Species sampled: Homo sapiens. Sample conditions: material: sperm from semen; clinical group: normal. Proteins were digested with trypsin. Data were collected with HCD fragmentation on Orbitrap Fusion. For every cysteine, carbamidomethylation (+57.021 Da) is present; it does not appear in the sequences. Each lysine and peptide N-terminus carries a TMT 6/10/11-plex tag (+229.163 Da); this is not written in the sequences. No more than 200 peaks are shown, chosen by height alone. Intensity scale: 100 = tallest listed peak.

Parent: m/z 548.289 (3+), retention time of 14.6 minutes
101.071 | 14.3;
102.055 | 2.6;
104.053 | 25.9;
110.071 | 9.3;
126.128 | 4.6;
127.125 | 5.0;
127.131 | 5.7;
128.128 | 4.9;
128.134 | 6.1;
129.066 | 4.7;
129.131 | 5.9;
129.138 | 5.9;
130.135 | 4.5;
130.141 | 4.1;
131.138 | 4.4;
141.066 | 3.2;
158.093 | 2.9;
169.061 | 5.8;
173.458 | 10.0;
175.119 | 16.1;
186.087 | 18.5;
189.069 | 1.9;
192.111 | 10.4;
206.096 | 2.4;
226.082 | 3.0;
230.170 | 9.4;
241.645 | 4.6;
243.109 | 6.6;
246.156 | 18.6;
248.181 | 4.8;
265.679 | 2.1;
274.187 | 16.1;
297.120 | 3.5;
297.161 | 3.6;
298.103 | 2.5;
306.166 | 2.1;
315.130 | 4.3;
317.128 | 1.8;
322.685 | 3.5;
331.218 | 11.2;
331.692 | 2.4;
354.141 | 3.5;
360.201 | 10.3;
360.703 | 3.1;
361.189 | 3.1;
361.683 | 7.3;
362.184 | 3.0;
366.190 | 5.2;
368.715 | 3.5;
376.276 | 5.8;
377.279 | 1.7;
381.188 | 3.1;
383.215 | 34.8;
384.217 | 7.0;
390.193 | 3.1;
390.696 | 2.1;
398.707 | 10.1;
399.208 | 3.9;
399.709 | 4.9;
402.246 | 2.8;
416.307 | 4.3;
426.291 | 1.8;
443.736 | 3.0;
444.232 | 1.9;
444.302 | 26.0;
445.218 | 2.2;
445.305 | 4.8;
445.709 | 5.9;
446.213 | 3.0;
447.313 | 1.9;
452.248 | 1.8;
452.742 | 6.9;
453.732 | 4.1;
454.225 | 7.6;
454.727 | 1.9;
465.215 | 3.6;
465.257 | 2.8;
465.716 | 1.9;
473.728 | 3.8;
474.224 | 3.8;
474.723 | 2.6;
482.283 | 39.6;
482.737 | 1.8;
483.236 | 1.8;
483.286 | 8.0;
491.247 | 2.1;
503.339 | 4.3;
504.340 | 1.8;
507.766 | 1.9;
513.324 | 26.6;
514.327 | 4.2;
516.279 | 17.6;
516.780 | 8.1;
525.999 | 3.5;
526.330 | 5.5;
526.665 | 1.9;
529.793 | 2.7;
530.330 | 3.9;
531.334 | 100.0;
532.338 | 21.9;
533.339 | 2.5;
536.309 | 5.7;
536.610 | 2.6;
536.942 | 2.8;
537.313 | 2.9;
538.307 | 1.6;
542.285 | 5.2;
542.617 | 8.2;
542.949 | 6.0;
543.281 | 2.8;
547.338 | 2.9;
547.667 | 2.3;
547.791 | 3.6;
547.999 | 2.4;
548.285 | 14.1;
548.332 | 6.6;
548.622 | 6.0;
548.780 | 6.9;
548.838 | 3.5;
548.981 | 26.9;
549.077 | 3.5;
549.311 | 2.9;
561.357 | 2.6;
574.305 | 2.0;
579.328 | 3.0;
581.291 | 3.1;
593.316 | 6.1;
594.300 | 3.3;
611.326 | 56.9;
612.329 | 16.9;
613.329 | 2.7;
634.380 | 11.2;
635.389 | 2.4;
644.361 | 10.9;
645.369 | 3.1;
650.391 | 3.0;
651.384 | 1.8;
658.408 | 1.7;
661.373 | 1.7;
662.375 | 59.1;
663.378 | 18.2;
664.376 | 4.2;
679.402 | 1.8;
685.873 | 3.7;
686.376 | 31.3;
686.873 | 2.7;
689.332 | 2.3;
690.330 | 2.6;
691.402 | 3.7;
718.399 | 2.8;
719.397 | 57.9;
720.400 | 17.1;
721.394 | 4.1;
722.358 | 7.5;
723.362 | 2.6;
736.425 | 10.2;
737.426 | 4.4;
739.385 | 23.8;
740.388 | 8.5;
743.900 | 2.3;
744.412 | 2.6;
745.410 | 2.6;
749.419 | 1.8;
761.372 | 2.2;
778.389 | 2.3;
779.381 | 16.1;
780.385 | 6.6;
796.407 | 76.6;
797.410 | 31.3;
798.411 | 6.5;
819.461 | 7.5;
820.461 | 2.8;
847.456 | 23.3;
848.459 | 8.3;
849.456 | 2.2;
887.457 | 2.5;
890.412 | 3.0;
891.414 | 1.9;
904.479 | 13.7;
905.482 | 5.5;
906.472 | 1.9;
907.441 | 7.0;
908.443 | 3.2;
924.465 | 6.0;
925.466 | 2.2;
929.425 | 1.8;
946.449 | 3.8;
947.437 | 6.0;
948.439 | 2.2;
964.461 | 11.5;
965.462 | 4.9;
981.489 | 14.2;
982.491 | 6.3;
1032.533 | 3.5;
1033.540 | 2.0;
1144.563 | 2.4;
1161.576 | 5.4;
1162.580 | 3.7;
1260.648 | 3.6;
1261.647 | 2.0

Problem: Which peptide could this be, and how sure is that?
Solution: TISMGQGQEVHAR [99%]

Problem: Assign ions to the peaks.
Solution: y1 175.119 | y2 246.156 | y3 383.215 | y3²⁺ 192.111 | y4 482.283 | y4²⁺ 241.645 | y5 611.326 | y5²⁺ 306.166 | y6 739.385 | y7 796.407 | y7²⁺ 398.707 | y8 924.465 | y9 981.489 | y9²⁺ 491.247 | b1 331.218 | b2 444.302 | b3 531.334 | b4 662.375 | b5 719.397 | b6 847.456 | b7 904.479 | b8 1032.533 | b9 1161.576 | b10 1260.648 | y1-NH3 158.093 | y3-NH3 366.190 | y4-NH3 465.257 | y5-H2O 593.316 | y5-NH3 594.300 | y5-H2O²⁺ 297.161 | y6-NH3 722.358 | y6-H2O²⁺ 361.189 | y6-NH3²⁺ 361.683 | y7-H2O 778.389 | y7-NH3 779.381 | y7-NH3²⁺ 390.193 | y8-NH3 907.441 | y8-H2O²⁺ 453.732 | y8-NH3²⁺ 454.225 | y9-NH3 964.461 | y9-NH3²⁺ 482.737 | b2-H2O 426.291 | b3-H2O 513.324 | b4-H2O 644.361 | b7-NH3 887.457 | a2 416.307 | a3 503.339 | a4 634.380 | a5 691.402 | a6 819.461 | prec-H2O³⁺ 542.285 | prec-NH3³⁺ 542.617 | internal GQ 186.087 | internal MG 189.069 | internal GQG 243.109 | internal GQE-H2O 297.120 | internal GQE 315.130 | internal MGQ 317.128 | imm. Q 101.071 | imm. E 102.055 | imm. M 104.053 | imm. H 110.071 | tag ion 230.170 | reporter ion 126.128 | reporter ion 127.125 | reporter ion 127.131 | reporter ion 128.128 | reporter ion 128.134 | reporter ion 129.131 | reporter ion 129.138 | reporter ion 130.135 | reporter ion 130.141 | reporter ion 131.138 | y6-NH3²⁺ isotope 362.184 | y3 isotope 384.217 | y7-NH3²⁺ isotope 390.696 | y7²⁺ isotope 399.208 | b2 isotope 445.305 | y8-NH3²⁺ isotope 454.727 | y9-NH3²⁺ isotope 483.236 | y4 isotope 483.286 | a3 isotope 504.340 | b3-H2O isotope 514.327 | b3 isotope 532.338 | b3 2nd isotope 533.339 | prec-NH3³⁺ isotope 542.949 | prec-NH3³⁺ 2nd isotope 543.281 | y5 isotope 612.329 | y5 2nd isotope 613.329 | a4 isotope 635.389 | b4-H2O isotope 645.369 | b4 isotope 663.378 | b4 2nd isotope 664.376 | b5 isotope 720.400 | y6-NH3 isotope 723.362 | y6 isotope 740.388 | y7-NH3 isotope 780.385 | y7 isotope 797.410 | y7 2nd isotope 798.411 | a6 isotope 820.461 | b6 isotope 848.459 | b6 2nd isotope 849.456 | b7 isotope 905.482 | y8-NH3 isotope 908.443 | y8 isotope 925.466 | y9-NH3 isotope 965.462 | y9 isotope 982.491 | b8 isotope 1033.540 | b9 isotope 1162.580 | b10 isotope 1261.647

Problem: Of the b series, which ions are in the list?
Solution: b1, b2, b3, b4, b5, b6, b7, b8, b9 and b10.

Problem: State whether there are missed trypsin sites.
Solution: Zero.

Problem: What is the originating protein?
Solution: Dynein axonemal heavy chain 8 (DNAH8, Q96JB1), residues 3937 to 3949.